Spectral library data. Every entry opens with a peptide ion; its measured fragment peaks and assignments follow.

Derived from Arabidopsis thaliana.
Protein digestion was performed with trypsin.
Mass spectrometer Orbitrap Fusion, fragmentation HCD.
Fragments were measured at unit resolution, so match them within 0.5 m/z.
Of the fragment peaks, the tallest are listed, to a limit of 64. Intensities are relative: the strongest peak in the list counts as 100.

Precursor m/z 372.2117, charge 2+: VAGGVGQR
201.1 (I=7)
202.1 (I=3)
212.2 (I=3)
214.0 (I=3)
217.0 (I=3)
225.0 (I=6)
239.3 (I=3)
240.0 (I=4)
251.1 (I=3)
257.2 (I=10) a4
258.0 (I=4)
268.2 (I=4)
271.1 (I=3)
273.1 (I=3)
281.0 (I=3)
284.0 (I=3)
285.1 (I=6)
286.0 (I=9)
288.2 (I=3)
298.8 (I=3)
301.1 (I=6)
303.3 (I=5) y2
310.4 (I=3)
312.0 (I=5)
323.5 (I=3)
326.4 (I=6)
339.5 (I=3)
343.3 (I=6)
343.9 (I=5)
352.3 (I=4)
353.2 (I=5)
355.1 (I=5)
357.2 (I=4)
360.2 (I=10) y3
361.1 (I=8)
363.7 (I=3)
414.3 (I=4)
424.1 (I=4)
425.1 (I=3)
426.9 (I=3)
443.2 (I=5)
459.6 (I=6)
470.4 (I=3)
514.3 (I=8)
516.2 (I=17) y5
517.3 (I=10)
518.4 (I=3)
528.3 (I=4)
529.5 (I=4)
531.9 (I=3)
545.6 (I=6)
555.3 (I=4)
556.5 (I=9)
573.3 (I=100) y6
574.4 (I=31) y6 iso1
576.3 (I=3)
578.0 (I=3)
627.4 (I=4) y7-NH3
628.3 (I=5)
629.3 (I=5)
641.4 (I=3)
644.4 (I=98) y7
645.4 (I=33) y7 iso1
646.1 (I=9)
How sure: 99%

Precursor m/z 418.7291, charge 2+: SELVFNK
201.0 (I=6)
209.1 (I=8)
213.2 (I=25)
214.1 (I=4)
215.2 (I=8)
216.7 (I=8)
217.1 (I=100) b2
218.1 (I=12)
219.1 (I=11)
226.1 (I=28)
227.1 (I=6)
234.2 (I=7)
235.0 (I=4)
243.1 (I=15) y2-H2O
244.1 (I=27) y2-NH3
245.1 (I=6)
247.1 (I=8)
254.1 (I=15)
257.2 (I=19)
258.1 (I=4)
260.2 (I=15)
261.1 (I=76) y2
262.1 (I=30)
263.1 (I=5)
272.0 (I=5)
284.1 (I=6)
285.2 (I=14)
286.1 (I=6)
288.2 (I=7)
289.4 (I=4)
294.2 (I=4)
312.2 (I=5) b3-H2O
315.2 (I=5)
330.2 (I=17) b3
331.2 (I=4)
342.2 (I=4)
360.2 (I=8)
361.2 (I=12)
373.2 (I=11)
390.2 (I=5) y3-H2O
391.3 (I=15)
392.3 (I=5)
393.3 (I=4)
400.3 (I=26)
401.3 (I=7)
408.2 (I=96) y3
409.2 (I=28) y3 iso1
481.3 (I=5)
506.2 (I=5)
507.3 (I=50) y4
508.5 (I=16) y4 iso1
577.3 (I=4)
578.2 (I=16)
595.2 (I=18)
603.3 (I=4) y5-NH3
620.4 (I=61) y5
621.4 (I=18) y5 iso1
635.3 (I=9)
636.6 (I=20)
668.3 (I=4)
707.3 (I=13)
724.3 (I=15)
731.4 (I=4) y6-H2O
749.4 (I=4) y6
How sure: 99%

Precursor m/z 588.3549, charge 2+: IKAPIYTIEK
210.2 (I=3)
211.2 (I=6)
225.2 (I=4) b2-NH3
226.1 (I=3)
228.1 (I=34)
229.0 (I=5)
240.1 (I=4)
242.2 (I=34) b2
243.2 (I=5)
244.1 (I=6)
258.1 (I=4) y2-H2O
276.1 (I=5) y2
295.2 (I=7) b3-H2O
296.2 (I=3)
301.3 (I=3)
313.2 (I=27) b3
314.2 (I=4)
360.2 (I=3)
374.2 (I=7)
389.4 (I=6) y3
420.2 (I=4)
432.4 (I=20) y7++
447.4 (I=7)
457.2 (I=9)
458.4 (I=4)
468.0 (I=4)
475.3 (I=22)
476.3 (I=4)
490.3 (I=10) y4
491.3 (I=4) y4 iso1
523.5 (I=4)
528.4 (I=6)
532.1 (I=25) y9++
533.3 (I=6)
546.4 (I=7)
560.4 (I=6)
570.3 (I=12)
571.2 (I=7)
632.3 (I=4)
641.3 (I=7)
642.3 (I=4)
653.4 (I=21) y5
654.4 (I=7) y5 iso1
659.4 (I=6)
717.4 (I=8)
718.5 (I=4)
761.4 (I=4)
766.4 (I=6) y6
788.3 (I=6)
789.6 (I=3)
845.4 (I=4) y7-H2O
861.6 (I=6)
863.5 (I=96) y7
864.6 (I=52) y7 iso1
916.5 (I=6) y8-H2O
917.5 (I=4)
932.5 (I=6)
933.5 (I=5)
934.1 (I=4)
934.6 (I=100) y8
935.6 (I=57) y8 iso1
937.7 (I=3)
1062.5 (I=6) y9
1063.6 (I=7)
How sure: 99%